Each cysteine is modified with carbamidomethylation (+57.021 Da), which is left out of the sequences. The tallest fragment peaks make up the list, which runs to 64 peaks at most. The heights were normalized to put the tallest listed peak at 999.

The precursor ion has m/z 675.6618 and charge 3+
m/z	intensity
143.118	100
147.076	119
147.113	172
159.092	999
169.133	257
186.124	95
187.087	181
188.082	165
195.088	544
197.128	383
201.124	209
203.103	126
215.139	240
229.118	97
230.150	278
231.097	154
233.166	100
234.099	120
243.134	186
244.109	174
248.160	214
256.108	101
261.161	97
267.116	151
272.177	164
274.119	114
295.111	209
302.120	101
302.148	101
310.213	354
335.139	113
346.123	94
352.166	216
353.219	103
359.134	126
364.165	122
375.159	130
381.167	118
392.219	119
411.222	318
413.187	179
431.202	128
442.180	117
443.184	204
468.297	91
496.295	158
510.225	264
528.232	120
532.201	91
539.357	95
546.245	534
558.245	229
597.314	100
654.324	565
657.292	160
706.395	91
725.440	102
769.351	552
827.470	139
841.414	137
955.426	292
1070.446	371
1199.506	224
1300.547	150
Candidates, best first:
1) TKPVLWTEDWDGWYTK | 99%
Elemental formula: C97H133N21O27 | Mass error: -2.2 ppm | Intensity explained: 41% | Cleavages seen: 12 of 15
What each peak is:
y(1): 147.11
imm(W): 159.09
b(2): 230.15
y(2): 248.16
internal PVL: 310.21
internal TED: 346.12
internal WDG: 359.13
y(3): 411.22
internal PVLW: 496.30
internal WTED: 532.20
b(5): 539.36
y(4): 597.31
y(5): 654.32
b(6): 725.44
y(6): 769.35
y(7): 955.43
y(8): 1070.45
y(9): 1199.51
y(10): 1300.55

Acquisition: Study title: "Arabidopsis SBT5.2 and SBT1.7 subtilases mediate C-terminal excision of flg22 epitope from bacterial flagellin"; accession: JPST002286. Apoplastic fluid or o-chlorophenol-extracted culture medium proteins (or gel pieces) reduced with TCEP, alkylated, Lys-C/trypsin digested, C18 desalted; flagellin digests extracted without trypsin. Nano-LC C18, Q Exactive DDA, HCD top10. Conditions of this sample: organism: Arabidopsis thaliana; strain: Columbia; material: leaf apoplastic fluid; genotype: wild type; extract: Lys-C/trypsin digest. The sample was digested using trypsin. Tandem mass spectra were obtained on Q Exactive by means of HCD fragmentation.